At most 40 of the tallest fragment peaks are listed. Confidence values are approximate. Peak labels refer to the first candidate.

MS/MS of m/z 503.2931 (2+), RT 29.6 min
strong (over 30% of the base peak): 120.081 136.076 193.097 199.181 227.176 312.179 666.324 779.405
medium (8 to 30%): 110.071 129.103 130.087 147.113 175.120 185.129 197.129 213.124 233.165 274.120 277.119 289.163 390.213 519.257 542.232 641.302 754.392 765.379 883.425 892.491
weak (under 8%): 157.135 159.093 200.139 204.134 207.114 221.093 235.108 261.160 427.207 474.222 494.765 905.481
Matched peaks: 120.081 Imm-F; 175.120 y1; 199.181 a2; 227.176 b2; 233.165 internal-LF-CO; 261.160 internal-LF; 289.163 y2; 390.213 y6++; 519.257 y4; 666.324 y5; 779.405 y6; 892.491 y7
Best hit: IILFTENR (confident, 99%)
Elemental formula: C46H76N12O13; Theoretical neutral mass: 1004.5655 Da; Bonds covered: 6 of 7; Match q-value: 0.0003; Measured neutral mass: 1004.572 Da

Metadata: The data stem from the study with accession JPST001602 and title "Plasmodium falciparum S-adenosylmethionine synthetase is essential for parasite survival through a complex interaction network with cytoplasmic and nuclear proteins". Recorded for this sample: organism: Plasmodium falciparum; strain: NF54; extract: streptavidin pull-down of biotinylated proteins; method: nanoLC-MS/MS Orbitrap Exploris 480 DDA positive mode. The proteins had been digested by trypsin. Fragmentation was done with HCD.